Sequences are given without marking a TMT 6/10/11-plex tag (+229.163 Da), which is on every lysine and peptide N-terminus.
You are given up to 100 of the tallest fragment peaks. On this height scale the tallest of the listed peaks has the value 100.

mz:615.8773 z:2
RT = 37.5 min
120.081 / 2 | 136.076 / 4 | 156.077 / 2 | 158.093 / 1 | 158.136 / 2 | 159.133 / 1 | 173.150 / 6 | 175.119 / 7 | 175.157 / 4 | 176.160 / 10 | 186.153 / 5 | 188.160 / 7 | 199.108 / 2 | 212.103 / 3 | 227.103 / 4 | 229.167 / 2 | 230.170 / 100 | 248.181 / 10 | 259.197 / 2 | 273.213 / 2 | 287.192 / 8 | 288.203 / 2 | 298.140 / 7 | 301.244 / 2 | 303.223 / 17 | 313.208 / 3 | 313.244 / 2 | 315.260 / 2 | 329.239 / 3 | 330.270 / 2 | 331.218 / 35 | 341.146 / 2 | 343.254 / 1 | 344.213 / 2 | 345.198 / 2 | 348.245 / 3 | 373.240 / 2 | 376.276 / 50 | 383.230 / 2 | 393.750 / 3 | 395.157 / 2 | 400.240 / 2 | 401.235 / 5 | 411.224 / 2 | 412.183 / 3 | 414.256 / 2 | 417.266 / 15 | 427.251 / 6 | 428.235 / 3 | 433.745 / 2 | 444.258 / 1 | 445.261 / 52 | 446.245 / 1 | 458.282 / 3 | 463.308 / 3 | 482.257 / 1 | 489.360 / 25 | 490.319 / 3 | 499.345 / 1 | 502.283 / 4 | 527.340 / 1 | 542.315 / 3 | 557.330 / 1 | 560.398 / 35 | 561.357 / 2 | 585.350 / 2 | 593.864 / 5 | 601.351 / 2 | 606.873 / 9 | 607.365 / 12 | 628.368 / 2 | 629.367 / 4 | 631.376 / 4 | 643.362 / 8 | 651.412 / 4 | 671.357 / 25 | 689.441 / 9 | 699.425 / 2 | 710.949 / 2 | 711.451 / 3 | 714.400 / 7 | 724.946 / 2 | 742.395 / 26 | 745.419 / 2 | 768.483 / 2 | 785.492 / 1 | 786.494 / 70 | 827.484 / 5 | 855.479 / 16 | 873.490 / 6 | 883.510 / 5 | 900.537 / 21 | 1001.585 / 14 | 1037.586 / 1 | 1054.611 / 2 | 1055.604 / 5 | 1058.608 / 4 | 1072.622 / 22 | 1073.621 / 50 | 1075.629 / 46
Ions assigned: 199.108 = int PE-CO, 212.103 = int NP, 227.103 = int PE, 230.170 = tag ion, 298.140 = int PEA, 303.223 = a1, 331.218 = b1, 341.146 = int NPE, 376.276 = y1, 393.750 = y5++, 411.224 = int PEAL, 412.183 = int NPEA, 417.266 = a2, 427.251 = b2-H2O, 428.235 = b2-NH3, 445.261 = b2, 489.360 = y2, 542.315 = b3, 560.398 = y3, 606.873 = parent-H2O++, 607.365 = parent-NH3++, 643.362 = a4, 671.357 = b4, 689.441 = y4, 714.400 = a5, 742.395 = b5, 768.483 = y5-H2O, 786.494 = y5, 827.484 = a6, 855.479 = b6, 883.510 = y6-NH3, 900.537 = y6
Rank 1: TNPEALK
Confidence: almost certain, 99%
Matched intensity: 64%; Observed mass: 1229.740 Da; Residues the ladder does not order: none

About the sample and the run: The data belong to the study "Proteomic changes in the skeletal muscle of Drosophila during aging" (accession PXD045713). Organism of origin: Drosophila melanogaster. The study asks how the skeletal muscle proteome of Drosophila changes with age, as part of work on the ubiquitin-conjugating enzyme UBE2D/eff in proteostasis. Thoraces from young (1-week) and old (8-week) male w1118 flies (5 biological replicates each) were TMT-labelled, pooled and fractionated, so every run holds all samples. Recorded for this sample: run type: fraction series; strain: w1118; material: thorax (skeletal muscle), male; mixed conditions: age 1 week and 8 weeks; fraction: 15. Cleaved with trypsin. How were the spectra acquired? On Orbitrap Fusion, using HCD.